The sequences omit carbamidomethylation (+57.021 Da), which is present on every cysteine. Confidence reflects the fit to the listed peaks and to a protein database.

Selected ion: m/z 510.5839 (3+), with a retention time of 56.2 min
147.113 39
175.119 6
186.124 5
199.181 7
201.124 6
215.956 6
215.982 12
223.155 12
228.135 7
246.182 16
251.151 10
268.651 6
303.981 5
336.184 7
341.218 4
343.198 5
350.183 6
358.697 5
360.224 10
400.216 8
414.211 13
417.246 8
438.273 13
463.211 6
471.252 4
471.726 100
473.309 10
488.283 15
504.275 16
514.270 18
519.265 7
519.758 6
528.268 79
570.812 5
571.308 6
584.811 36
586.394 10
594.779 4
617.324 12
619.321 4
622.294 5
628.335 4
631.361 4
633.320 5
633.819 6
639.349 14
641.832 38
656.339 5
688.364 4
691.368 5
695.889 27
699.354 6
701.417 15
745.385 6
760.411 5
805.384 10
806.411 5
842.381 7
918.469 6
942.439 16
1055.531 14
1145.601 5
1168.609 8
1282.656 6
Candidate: VGGHAAEYGAEALER (0.90)
Chemical formula: C65H100N20O23
Monoisotopic mass: 1528.7270 Da
Precursor error: +1.9 ppm
Share of listed intensity explained: 10%
Backbone bonds with an ion: 7 of 14
Stretches of unproven order: V1-E7, L13-E14
Fragment annotation: 175.119 [y(1)] | 186.124 [a(3)] | 400.216 [y(3)-NH3] | 417.246 [y(3)] | 471.252 [y(4)-NH3] | 488.283 [y(4)] | 617.324 [y(5)] | 622.294 [b(7)] | 688.364 [y(6)] | 745.385 [y(7)] | 842.381 [b(9)]
Probable co-eluting peptide: HLREYQDLLNVK [z=3] - 147.113 [y(1)] | 246.182 [y(2)] | 251.151 [b(2)] | 360.224 [y(3)] | 473.309 [y(4)] | 586.394 [y(5)] | 699.354 [b(5)] | 701.417 [y(6)] | 942.439 [b(7)] | 1055.531 [b(8)] | 1168.609 [b(9)] | 1282.656 [b(10)]

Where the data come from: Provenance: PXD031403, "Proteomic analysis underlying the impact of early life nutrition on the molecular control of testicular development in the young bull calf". Organism(s): Bos taurus. Sample conditions: material: testes parenchyma. Digestion protease: trypsin. How were the spectra acquired? On Q Exactive, using HCD.